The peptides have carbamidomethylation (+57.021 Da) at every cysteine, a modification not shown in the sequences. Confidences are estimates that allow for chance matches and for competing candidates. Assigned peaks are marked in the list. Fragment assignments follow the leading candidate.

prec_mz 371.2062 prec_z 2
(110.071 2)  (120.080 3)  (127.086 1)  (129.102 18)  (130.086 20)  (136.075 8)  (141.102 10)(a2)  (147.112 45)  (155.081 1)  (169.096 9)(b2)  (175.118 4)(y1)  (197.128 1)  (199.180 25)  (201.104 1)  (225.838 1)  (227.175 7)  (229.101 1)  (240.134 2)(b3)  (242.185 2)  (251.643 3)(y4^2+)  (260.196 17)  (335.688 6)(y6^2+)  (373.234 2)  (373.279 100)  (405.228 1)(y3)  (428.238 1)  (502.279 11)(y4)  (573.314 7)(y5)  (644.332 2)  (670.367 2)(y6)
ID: APAPMVR - 0.99
Mods: none | Elemental formula: C32H56N10O8S | Precursor mass error: -3.3 ppm | Share of listed intensity explained: 18% | From protein: INO80 complex subunit B (INO80B, Q9C086) | Peptide ends: one end was not made by the enzyme

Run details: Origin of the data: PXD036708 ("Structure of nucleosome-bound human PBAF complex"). Source species: Homo sapiens. The sample: strain: Expi293F; material: purified recombinant PBAF complex bound to acetylated nucleosome; treatment: DSS cross-linking with ADP-BeF3. The digest was prepared with trypsin. Data were collected with HCD fragmentation on Q Exactive.